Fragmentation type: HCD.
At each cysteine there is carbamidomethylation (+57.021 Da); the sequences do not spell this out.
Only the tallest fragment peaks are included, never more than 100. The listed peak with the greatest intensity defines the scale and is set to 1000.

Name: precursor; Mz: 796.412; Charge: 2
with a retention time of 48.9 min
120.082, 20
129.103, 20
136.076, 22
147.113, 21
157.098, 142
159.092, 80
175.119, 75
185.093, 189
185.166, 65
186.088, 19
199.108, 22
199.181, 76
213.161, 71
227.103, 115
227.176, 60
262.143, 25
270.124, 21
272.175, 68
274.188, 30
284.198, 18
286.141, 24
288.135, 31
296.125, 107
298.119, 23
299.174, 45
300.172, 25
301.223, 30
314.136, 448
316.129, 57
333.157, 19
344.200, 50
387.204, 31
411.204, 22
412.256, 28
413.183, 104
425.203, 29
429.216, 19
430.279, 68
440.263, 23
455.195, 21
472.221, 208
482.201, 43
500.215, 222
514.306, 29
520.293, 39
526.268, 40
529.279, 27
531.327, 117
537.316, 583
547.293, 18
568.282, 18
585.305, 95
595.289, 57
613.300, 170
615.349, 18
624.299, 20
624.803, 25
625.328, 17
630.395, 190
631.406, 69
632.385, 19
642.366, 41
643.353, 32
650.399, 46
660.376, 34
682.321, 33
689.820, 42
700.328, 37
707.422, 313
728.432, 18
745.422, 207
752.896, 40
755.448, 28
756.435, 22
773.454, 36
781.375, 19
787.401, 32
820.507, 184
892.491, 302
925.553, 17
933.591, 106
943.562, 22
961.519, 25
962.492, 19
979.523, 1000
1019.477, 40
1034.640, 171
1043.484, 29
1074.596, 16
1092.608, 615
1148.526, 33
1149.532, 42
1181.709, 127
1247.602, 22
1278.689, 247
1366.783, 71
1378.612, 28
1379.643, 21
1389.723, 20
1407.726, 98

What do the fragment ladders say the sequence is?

The precursor ion at m/z 796.412 carries charge 2+, so its neutral mass is 1590.809 Da.

The y ions, taken from the C-terminus, build up from water plus a proton (19.018):
y1 175.119: +156.101 = R
y2 274.188: +99.069 = V
y? 430.279: +156.091 = a gap consistent with R, or G + V
y? 531.327: +101.048 = T
y? 630.395: +99.068 = V
y? 745.422: +115.027 = D
y? 892.491: +147.069 = F
y? 979.523: +87.032 = S
y? 1092.608: +113.085 = L/I
y? 1278.689: +186.081 = W
y? 1407.726: +129.037 = E
Intact peptide (MH+) less the final y ion: 184.09 = a gap consistent with P + S

Reading the b ions from the N-terminus, with a proton (1.007) as the start:
b2 185.093: +184.086 = a gap consistent with P + S
b3 314.136: +129.043 = E
b4 500.215: +186.079 = W
b5 613.300: +113.085 = L/I
b6 700.328: +87.028 = S

These steps get as far as [184.086]EWLSFDVT[156.091]VR, leaving the gaps open. L = Leu or Ile.

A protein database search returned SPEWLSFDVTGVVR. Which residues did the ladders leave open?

184.086 Da is SP, whose residues add up to 184.085.
156.091 Da is GV, whose residues add up to 156.090.
Whole peptide: calculated 1590.804 Da, measured 1590.809.

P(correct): 0.99
Peaks accounted for:
immonium F 120.082
a2+ 157.098
immonium W 159.092
y1+ 175.119
b2+ 185.093
int(PE-CO) 199.108
int(PE) 227.103
int(WL-CO) 272.175
y2+ 274.188
a3+ 286.141
int(EW-CO) 288.135
b3-H2O+ 296.125
int(EW-H2O) 298.119
int(WL) 300.172
b3+ 314.136
int(EW) 316.129
int(WLS) 387.204
int(EWL-H2O) 411.204
int(PEW) 413.183
int(EWL) 429.216
y4+ 430.279
a4+ 472.221
b4-H2O+ 482.201
b4+ 500.215
int(PEWL) 526.268
y5+ 531.327
a5+ 585.305
b5-H2O+ 595.289
b5+ 613.300
y6+ 630.395
b6-H2O+ 682.321
b6+ 700.328
y7+ 745.422
y13++ 752.896
precursor-H2O++ 787.401
y8+ 892.491
y9-H2O+ 961.519
y9-NH3+ 962.492
y9+ 979.523
b9-H2O+ 1043.484
y10-H2O+ 1074.596
y10+ 1092.608
y11+ 1278.689
y12-H2O+ 1389.723
y12+ 1407.726